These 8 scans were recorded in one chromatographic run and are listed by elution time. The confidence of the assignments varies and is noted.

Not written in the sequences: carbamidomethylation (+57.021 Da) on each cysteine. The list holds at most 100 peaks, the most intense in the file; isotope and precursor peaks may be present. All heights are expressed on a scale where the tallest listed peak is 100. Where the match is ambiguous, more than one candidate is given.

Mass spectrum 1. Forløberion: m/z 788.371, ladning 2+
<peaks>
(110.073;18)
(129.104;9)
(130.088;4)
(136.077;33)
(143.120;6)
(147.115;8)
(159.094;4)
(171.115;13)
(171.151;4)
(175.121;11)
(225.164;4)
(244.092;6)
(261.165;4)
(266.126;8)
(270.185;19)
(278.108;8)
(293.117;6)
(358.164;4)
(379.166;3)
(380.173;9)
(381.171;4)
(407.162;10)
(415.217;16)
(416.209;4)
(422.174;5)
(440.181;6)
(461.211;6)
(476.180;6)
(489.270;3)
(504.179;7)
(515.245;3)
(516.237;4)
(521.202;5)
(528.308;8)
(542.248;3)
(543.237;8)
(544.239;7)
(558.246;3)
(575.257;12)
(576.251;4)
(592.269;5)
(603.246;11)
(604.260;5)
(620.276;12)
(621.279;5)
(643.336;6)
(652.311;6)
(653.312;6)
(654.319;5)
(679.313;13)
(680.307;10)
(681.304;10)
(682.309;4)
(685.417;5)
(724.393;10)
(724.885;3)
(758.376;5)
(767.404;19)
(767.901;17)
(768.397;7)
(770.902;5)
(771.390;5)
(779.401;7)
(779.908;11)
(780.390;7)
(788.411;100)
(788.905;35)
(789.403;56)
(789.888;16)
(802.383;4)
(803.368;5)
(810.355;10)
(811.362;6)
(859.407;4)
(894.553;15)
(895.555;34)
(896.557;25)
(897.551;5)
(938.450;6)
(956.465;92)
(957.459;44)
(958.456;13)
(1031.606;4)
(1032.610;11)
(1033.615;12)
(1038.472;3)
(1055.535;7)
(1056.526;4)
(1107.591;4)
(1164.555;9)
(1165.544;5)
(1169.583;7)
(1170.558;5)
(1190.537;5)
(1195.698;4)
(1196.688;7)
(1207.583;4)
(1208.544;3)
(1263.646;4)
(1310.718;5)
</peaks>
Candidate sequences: {"GGYENVPTDDIHMK": "99%"}
Formula: C67H102N18O24S; Monoisotopic mass: 1574.7035 Da; Explained intensity: 26%; Specificity: one end was not made by the enzyme; Residues whose order the peaks leave open: G1-E4, T8-D9, H12-M13
Annotated peaks:
* 147.115 = y(1) +K
* 415.217 = y(3) +HM
* 528.308 = y(4) +I
* 643.336 = y(5) +D
* 859.407 = y(7) +TD
* 956.465 = y(8) +P
* 1055.535 = y(9) +V
* 1169.583 = y(10) +N
* 407.162 = b(4)
* 521.202 = b(5) +N
* 620.276 = b(6) +V
* 129.104 = y(1)-18
* 130.088 = y(1)-17
* 938.450 = y(8)-18
* 504.179 = b(5)-17
* 603.246 = b(6)-17
* 379.166 = a(4)
* 679.313 = internal-PTDDIH
* 110.073 = immonium H
* 136.077 = immonium Y
* 621.279 = b(6)+i

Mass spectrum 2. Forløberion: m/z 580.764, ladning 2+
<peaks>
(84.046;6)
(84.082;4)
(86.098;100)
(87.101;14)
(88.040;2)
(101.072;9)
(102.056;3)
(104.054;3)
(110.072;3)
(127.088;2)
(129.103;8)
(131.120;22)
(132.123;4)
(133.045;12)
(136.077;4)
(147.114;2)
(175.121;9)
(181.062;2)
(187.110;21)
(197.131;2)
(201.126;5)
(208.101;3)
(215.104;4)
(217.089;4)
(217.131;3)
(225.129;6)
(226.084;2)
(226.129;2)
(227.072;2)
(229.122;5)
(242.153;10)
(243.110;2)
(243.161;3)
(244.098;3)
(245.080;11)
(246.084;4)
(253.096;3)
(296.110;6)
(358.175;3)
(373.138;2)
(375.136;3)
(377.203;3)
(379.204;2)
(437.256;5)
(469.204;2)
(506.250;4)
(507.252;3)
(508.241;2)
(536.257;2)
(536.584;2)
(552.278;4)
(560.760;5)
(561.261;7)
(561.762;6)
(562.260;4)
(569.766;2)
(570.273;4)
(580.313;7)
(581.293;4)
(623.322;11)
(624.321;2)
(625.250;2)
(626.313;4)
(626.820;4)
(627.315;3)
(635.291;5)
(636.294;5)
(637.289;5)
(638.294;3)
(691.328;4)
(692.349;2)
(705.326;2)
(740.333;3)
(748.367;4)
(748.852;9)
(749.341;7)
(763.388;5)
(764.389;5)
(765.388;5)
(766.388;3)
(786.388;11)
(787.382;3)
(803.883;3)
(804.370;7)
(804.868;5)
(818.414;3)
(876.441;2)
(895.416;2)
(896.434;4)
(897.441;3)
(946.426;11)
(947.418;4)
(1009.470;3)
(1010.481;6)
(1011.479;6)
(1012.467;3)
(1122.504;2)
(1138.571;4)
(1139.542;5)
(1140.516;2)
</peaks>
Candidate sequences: {"DVCYADVYR": "85%", "something else": "15%"}
Formula: C50H73N13O17S; Monoisotopic mass: 1159.4968 Da; Explained intensity: 18%; Specificity: one end was not made by the enzyme; Residues whose order the peaks leave open: D1-V2, V7-Y8
Annotated peaks:
* 175.121 = y(1) +R
* 437.256 = y(3) +VY
* 552.278 = y(4) +D
* 623.322 = y(5) +A
* 786.388 = y(6) +Y
* 946.426 = y(7) +C
* 215.104 = b(2) +DV
* 375.136 = b(3) +C
* 88.040 = a(1)
* 187.110 = a(2)
* 133.045 = immonium C(cam)
* 136.077 = immonium Y
* 624.321 = y(5)+i

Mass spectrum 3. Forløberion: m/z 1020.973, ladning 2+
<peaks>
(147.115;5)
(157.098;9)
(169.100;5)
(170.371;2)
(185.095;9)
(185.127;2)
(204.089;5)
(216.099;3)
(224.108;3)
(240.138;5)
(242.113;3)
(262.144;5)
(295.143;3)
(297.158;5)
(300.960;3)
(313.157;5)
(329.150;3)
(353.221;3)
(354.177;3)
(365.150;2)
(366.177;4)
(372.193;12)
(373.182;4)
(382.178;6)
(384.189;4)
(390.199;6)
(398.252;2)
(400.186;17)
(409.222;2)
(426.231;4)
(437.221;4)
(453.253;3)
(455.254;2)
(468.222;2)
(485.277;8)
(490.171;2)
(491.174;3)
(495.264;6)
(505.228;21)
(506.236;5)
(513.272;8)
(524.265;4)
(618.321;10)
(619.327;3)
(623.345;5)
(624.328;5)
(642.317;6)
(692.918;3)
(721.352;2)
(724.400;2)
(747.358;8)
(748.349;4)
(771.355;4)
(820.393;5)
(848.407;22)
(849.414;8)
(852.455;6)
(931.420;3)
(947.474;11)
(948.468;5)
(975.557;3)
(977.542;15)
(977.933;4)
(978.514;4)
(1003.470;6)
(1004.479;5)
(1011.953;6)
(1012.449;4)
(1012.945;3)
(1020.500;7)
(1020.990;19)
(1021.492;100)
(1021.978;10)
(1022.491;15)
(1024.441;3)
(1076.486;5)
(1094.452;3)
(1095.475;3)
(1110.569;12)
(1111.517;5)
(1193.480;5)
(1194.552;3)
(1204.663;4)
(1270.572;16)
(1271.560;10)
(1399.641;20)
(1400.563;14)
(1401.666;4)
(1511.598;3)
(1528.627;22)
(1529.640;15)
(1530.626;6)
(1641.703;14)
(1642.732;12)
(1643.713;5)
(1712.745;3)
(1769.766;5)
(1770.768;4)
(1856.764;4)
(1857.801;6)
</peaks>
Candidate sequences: {"SPSGALEECYVTEIDQDK": "99%"}
Formula: C85H133N21O35S; Monoisotopic mass: 2039.8994 Da; Explained intensity: 43%; Specificity: one end was not made by the enzyme; Residues whose order the peaks leave open: S1-P2, C9-Y10
Annotated peaks:
* 147.115 = y(1) +K
* 262.144 = y(2) +D
* 390.199 = y(3) +Q
* 505.228 = y(4) +D
* 618.321 = y(5) +I
* 747.358 = y(6) +E
* 848.407 = y(7) +T
* 947.474 = y(8) +V
* 1270.572 = y(10) +CY
* 1399.641 = y(11) +E
* 1528.627 = y(12) +E
* 1641.703 = y(13) +L
* 1712.745 = y(14) +A
* 1769.766 = y(15) +G
* 185.095 = b(2) +SP
* 329.150 = b(4) +SG
* 400.186 = b(5) +A
* 513.272 = b(6) +L
* 642.317 = b(7) +E
* 771.355 = b(8) +E
* 1094.452 = b(10) +CY
* 372.193 = y(3)-18
* 373.182 = y(3)-17
* 1511.598 = y(12)-17
* 382.178 = b(5)-18
* 495.264 = b(6)-18
* 157.098 = a(2)
* 485.277 = a(6)
* 1011.953 = parent-18^2
* 216.099 = internal-SGA
* 506.236 = y(4)+i
* 619.327 = y(5)+i
* 849.414 = y(7)+i
* 1012.449 = parent-18^2+i
* 1012.945 = parent-18^2+2i
* 1529.640 = y(12)+i
* 1770.768 = y(15)+i

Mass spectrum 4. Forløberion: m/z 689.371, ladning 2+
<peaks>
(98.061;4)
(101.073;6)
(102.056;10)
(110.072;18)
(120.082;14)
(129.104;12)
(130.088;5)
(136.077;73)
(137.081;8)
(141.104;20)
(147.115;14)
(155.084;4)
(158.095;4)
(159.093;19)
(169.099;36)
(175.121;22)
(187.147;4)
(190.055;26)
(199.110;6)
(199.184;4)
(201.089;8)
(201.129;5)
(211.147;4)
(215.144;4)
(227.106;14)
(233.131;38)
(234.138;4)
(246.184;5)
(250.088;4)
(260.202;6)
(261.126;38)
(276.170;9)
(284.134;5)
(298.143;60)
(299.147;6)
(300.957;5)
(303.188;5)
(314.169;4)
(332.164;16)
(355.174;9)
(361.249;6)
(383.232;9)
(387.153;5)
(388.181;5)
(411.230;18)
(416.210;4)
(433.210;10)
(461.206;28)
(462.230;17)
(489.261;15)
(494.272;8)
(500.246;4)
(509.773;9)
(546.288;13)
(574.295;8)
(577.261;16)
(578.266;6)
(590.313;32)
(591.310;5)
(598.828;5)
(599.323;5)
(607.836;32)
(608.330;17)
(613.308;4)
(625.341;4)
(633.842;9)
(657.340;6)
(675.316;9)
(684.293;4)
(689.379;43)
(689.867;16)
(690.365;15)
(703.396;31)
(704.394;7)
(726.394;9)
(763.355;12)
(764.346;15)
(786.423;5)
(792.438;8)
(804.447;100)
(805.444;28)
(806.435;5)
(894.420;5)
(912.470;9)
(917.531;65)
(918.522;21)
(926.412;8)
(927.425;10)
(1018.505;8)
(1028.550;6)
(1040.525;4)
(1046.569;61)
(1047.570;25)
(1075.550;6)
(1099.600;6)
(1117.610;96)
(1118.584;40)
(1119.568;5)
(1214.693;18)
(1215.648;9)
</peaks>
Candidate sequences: {"YPAEITLTWQR": "99%"}
Formula: C64H96N16O18; Monoisotopic mass: 1376.7089 Da; Explained intensity: 61%; Specificity: one end was not made by the enzyme; Residues whose order the peaks leave open: none
Annotated peaks:
* 175.121 = y(1) +R
* 489.261 = y(3) +WQ
* 590.313 = y(4) +T
* 703.396 = y(5) +L
* 804.447 = y(6) +T
* 917.531 = y(7) +I
* 1046.569 = y(8) +E
* 1117.610 = y(9) +A
* 607.836 = y(10)^2 +P
* 261.126 = b(2) +YP
* 332.164 = b(3) +A
* 461.206 = b(4) +E
* 574.295 = b(5) +I
* 1075.550 = b(9)
* 158.095 = y(1)-17
* 786.423 = y(6)-18
* 1028.550 = y(8)-18
* 1099.600 = y(9)-18
* 598.828 = y(10)-18^2
* 599.323 = y(10)-17^2
* 657.340 = b(6)-18
* 233.131 = a(2)
* 433.210 = a(4)
* 141.104 = internal-PA-28
* 169.099 = internal-PA
* 201.089 = internal-AE
* 298.143 = internal-PAE
* 411.230 = internal-PAEI
* 101.073 = immonium Q
* 102.056 = immonium E
* 136.077 = immonium Y
* 159.093 = immonium W
* 137.081 = immonium Y+i
* 299.147 = internal-PAE+i
* 704.394 = y(5)+i
* 805.444 = y(6)+i
* 1047.570 = y(8)+i

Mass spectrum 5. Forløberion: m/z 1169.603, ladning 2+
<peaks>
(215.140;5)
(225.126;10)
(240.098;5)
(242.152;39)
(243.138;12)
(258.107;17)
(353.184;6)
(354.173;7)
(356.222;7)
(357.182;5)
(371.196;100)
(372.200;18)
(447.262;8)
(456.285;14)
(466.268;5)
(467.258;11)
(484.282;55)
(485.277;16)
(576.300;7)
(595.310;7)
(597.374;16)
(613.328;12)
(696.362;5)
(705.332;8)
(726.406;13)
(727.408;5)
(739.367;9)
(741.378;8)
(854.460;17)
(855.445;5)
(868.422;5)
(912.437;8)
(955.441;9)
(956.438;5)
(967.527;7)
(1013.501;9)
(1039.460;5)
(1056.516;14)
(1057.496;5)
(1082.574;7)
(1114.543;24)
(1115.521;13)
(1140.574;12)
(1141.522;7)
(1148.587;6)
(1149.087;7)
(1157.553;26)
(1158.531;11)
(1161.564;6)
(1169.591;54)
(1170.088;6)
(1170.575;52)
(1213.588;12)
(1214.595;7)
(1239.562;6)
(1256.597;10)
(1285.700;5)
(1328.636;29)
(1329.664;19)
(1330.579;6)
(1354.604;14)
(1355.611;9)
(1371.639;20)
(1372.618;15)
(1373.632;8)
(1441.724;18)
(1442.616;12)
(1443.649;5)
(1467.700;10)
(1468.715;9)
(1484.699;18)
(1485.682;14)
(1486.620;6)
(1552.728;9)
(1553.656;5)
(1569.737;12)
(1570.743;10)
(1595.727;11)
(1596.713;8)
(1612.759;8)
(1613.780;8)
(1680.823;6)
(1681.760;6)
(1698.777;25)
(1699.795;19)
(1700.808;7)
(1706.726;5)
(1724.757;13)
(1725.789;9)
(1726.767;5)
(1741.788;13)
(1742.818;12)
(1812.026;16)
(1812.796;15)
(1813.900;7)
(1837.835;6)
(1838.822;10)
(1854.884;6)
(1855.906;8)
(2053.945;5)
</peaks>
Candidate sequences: {"IQEIIEQLDVTTSEYEK(+43.01)EK": "70%", "IQEIIEQLDVTTSEYEKEK(+43.01)": "15%"}
Same sequence; the site is what is uncertain.
Annotated peaks, taking the likeliest candidate:
* 447.262 = y(3) +K(+43.01)EK
* 576.300 = y(4) +E
* 739.367 = y(5) +Y
* 868.422 = y(6) +E
* 955.441 = y(7) +S
* 1157.553 = y(9) +TT
* 1256.597 = y(10) +V
* 1371.639 = y(11) +D
* 1484.699 = y(12) +L
* 1612.759 = y(13) +Q
* 1741.788 = y(14) +E
* 1854.884 = y(15) +I
* 242.152 = b(2) +IQ
* 371.196 = b(3) +E
* 484.282 = b(4) +I
* 597.374 = b(5) +I
* 726.406 = b(6) +E
* 854.460 = b(7) +Q
* 967.527 = b(8) +L
* 1082.574 = b(9) +D
* 1039.460 = y(8)-17
* 1239.562 = y(10)-17
* 1354.604 = y(11)-17
* 1467.700 = y(12)-17
* 1595.727 = y(13)-17
* 1724.757 = y(14)-17
* 1837.835 = y(15)-17
* 225.126 = b(2)-17
* 353.184 = b(3)-18
* 354.173 = b(3)-17
* 466.268 = b(4)-18
* 467.258 = b(4)-17
* 456.285 = a(4)
* 1169.591 = parent^2
* 356.222 = internal-EII
* 372.200 = b(3)+i
* 727.408 = b(6)+i
* 956.438 = y(7)+i
* 1170.088 = parent^2+i
* 1355.611 = y(11)-17+i
* 1468.715 = y(12)-17+i
* 1838.822 = y(15)-17+i

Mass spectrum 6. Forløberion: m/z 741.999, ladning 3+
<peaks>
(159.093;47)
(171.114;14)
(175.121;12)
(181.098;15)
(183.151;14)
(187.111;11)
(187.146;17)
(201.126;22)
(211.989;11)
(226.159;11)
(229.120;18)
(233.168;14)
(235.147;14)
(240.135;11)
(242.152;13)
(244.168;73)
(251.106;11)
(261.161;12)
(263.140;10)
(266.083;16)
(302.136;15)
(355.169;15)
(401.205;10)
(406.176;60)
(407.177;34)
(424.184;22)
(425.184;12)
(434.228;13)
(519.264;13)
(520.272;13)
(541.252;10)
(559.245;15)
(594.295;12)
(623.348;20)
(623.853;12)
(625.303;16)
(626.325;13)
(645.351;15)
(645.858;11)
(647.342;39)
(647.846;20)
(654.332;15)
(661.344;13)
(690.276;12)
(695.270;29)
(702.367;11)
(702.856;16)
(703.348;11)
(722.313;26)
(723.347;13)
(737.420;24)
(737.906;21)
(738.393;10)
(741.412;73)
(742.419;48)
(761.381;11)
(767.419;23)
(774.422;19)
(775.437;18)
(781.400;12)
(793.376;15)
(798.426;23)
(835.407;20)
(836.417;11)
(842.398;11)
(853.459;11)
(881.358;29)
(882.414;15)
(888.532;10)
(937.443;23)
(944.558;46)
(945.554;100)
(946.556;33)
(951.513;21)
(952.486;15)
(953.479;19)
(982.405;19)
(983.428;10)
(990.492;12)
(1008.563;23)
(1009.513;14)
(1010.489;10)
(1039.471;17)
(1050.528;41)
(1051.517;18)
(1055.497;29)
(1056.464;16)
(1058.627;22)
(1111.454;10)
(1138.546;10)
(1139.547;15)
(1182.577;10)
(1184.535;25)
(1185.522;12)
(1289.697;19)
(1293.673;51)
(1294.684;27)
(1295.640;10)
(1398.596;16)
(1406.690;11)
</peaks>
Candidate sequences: {"LPQEWLWCETWCDDASK": "90%"}
Formula: C99H138N24O31S2; Monoisotopic mass: 2222.9401 Da; Explained intensity: 9%; Specificity: one end was not made by the enzyme; Residues whose order the peaks leave open: L1-W5, W7-C8, C12-K17
Annotated peaks:
* 695.270 = y(6)
* 881.358 = y(7) +W
* 982.405 = y(8) +T
* 1111.454 = y(9) +E
* 654.332 = b(5)
* 767.419 = b(6) +L
* 183.151 = a(2)
* 159.093 = immonium W

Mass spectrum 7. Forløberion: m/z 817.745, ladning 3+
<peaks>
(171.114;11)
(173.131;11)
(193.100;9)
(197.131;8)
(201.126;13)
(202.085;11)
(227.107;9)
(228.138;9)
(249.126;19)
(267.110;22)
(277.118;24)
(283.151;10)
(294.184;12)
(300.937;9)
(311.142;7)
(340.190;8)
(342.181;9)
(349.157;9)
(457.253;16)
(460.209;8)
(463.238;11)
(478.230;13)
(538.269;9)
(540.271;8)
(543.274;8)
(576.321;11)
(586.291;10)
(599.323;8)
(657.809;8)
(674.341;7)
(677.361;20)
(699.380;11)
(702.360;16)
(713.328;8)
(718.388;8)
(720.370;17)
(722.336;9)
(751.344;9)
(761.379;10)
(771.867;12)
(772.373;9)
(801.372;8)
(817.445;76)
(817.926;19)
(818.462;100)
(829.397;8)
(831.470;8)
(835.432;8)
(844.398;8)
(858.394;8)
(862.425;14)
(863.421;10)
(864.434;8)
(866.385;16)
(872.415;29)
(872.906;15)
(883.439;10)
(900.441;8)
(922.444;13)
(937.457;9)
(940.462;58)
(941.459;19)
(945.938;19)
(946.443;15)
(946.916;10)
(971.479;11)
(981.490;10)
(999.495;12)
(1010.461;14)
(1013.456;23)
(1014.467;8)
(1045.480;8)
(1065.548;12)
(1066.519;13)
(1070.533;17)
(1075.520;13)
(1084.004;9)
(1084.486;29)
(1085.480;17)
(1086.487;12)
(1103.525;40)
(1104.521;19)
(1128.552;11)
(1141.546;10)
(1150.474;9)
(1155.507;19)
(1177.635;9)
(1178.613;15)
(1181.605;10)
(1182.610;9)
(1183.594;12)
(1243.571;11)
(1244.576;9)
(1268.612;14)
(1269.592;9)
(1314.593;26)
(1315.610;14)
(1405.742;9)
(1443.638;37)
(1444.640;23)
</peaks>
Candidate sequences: {"VAN(+0.98)GQYSHLVLLAAFDCIDDTK": "65%", "VANGQ(+0.98)YSHLVLLAAFDCIDDTK": "10%", "something else": "25%"}
Same sequence; the site is what is uncertain.
Annotated peaks, taking the likeliest candidate:
* 751.344 = y(6)
* 1155.507 = y(10)
* 171.114 = b(2) +VA
* 1070.533 = b(10)
* 460.209 = y(4)-18
* 922.444 = b(17)-17^2

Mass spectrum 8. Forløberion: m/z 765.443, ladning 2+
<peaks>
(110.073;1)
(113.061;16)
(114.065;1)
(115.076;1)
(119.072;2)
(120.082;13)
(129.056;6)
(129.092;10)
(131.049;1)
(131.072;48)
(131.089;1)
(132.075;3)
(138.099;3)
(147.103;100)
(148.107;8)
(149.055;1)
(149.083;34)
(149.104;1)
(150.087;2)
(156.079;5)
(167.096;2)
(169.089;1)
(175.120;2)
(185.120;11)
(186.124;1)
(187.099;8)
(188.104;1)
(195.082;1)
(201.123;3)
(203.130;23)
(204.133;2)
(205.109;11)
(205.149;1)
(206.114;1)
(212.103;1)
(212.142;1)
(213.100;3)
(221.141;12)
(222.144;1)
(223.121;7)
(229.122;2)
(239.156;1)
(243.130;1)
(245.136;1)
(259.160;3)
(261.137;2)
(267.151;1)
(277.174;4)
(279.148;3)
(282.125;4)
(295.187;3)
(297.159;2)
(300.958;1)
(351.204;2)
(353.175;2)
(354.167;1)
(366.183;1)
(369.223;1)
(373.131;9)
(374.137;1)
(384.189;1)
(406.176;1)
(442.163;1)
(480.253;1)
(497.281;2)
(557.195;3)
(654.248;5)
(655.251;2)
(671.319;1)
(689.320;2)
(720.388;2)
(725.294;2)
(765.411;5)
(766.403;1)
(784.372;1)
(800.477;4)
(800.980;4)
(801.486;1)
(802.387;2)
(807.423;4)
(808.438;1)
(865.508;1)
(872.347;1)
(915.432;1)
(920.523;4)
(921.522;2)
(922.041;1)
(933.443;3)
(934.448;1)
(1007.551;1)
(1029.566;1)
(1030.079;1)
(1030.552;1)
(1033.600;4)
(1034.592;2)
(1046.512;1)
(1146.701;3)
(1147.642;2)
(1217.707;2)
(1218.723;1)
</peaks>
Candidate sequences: {"NPTALLLSAVMMLR": "65%", "something else": "35%"}
Annotated peaks:
* 175.120 = y(1) +R
* 720.388 = y(6)
* 807.423 = y(7) +S
* 920.523 = y(8) +L
* 1033.600 = y(9) +L
* 1217.707 = y(11) +AL
* 212.103 = b(2) +NP
* 384.189 = b(4) +TA
* 497.281 = b(5) +L
* 366.183 = b(4)-18
* 480.253 = b(5)-17
* 921.522 = y(8)+i

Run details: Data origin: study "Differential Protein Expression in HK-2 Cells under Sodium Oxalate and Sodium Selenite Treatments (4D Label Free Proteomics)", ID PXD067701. The analysed material came from Homo sapiens. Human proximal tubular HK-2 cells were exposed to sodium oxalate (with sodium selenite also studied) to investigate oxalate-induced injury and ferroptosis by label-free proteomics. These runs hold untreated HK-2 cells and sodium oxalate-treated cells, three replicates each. The sample was digested using trypsin. Precursors were fragmented using HCD; instrument: Q Exactive.